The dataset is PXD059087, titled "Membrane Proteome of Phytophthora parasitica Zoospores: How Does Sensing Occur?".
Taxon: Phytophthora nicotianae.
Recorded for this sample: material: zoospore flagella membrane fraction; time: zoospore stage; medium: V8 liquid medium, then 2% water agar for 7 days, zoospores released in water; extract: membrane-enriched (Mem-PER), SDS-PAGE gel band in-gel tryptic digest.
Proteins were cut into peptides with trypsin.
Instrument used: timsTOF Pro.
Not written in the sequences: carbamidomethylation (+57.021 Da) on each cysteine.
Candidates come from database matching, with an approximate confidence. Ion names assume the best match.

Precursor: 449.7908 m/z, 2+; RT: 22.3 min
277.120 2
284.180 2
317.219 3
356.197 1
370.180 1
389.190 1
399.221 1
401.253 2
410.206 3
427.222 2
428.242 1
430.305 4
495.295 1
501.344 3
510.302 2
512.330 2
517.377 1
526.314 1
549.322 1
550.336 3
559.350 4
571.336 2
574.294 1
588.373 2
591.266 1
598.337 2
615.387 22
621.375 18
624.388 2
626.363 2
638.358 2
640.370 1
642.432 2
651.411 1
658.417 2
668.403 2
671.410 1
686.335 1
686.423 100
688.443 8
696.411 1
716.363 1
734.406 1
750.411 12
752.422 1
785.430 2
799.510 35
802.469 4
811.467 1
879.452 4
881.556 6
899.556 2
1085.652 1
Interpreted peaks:
mz,ion
317.219,y3
356.197,int(NALG)
430.305,y4
501.344,y5
615.387,y6
621.375,b7-H2O
686.423,y7
799.510,y8
Matches:
#1 VLANALGIK: 70%
#2 VLANALGLK: 30%
I/L variants: identical fragment masses.